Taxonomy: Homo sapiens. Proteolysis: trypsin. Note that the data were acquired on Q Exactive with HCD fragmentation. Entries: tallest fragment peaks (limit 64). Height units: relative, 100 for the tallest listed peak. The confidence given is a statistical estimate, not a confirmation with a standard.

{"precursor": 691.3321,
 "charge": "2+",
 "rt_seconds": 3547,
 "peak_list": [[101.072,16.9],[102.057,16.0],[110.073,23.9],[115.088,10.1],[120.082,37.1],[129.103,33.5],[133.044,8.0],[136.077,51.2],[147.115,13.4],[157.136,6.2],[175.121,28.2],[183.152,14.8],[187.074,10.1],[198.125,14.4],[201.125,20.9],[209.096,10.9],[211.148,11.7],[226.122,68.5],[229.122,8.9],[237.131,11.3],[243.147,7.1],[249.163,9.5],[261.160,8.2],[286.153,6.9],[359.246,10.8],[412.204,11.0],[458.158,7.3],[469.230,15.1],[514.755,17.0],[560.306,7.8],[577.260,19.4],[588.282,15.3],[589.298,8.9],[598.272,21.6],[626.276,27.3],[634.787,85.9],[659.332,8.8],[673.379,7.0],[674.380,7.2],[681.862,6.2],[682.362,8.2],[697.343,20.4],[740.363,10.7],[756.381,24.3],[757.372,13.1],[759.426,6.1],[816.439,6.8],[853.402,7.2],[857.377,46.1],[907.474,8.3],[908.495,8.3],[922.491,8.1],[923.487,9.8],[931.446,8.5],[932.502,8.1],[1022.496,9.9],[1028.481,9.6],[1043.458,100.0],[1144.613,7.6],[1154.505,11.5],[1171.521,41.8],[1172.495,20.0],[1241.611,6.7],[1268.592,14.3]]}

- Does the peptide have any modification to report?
  Yes (carbamidomethylation on C5).

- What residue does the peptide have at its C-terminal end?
  Residue: arginine (R).

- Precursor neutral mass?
  Applying (m/z − 1.00728) × 2 yields 1380.650 Da.

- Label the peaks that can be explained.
  1043.458 y(7) | 634.787 y(9)²⁺ | 226.122 int(PQ) | 136.077 imm. Y | 857.377 y(6) | 1171.521 y(8) | 175.121 y(1) | 626.276 y(9)-NH3²⁺ | 598.272 y(4) | 201.125 int(VE-CO) | 697.343 y(5) | 577.260 y(8)-H2O²⁺ | 101.072 imm. Q | 102.057 imm. E | 469.230 y(3) | 183.152 a(2) | 198.125 int(PQ-CO) | 211.148 b(2) | 1154.505 y(8)-NH3 | 412.204 int(PQW) | 229.122 int(VE) | 133.044 imm. C(cam)

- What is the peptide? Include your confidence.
  IPQWC[Carbamidomethyl]VEYMR
Posterior probability: 99%
Other contenders: none found

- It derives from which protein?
  ATP-dependent RNA helicase DHX15 (DHX15, O43143), residues 170 to 179.

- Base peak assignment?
  The signal at m/z 1043.458 corresponds to y(7), namely the last 7 residues (WCVEYMR), charge 1+.

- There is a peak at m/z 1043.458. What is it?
  At m/z 1043.458: y(7), corresponding to the last 7 residues (WCVEYMR), charge 1+.